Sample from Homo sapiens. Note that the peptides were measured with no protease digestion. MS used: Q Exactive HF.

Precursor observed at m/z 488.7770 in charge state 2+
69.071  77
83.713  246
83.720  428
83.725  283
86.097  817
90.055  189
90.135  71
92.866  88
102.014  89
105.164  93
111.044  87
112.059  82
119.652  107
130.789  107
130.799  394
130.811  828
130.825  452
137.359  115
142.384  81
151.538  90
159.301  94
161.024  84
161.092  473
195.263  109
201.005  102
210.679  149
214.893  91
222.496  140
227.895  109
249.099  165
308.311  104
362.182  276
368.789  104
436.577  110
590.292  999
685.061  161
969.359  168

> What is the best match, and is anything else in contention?
  [Gln->pyro-Glu]-QHLLDLIAA (99%)

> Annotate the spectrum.
86.10 -> L/I immonium, 90.06 -> y1, 161.09 -> y2, 249.10 -> b2, 362.18 -> b3, 590.29 -> b5

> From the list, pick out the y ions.
y1 and y2.

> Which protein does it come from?
Nesprin-1 (SYNE1, Q8NF91), residues 7867 to 7875.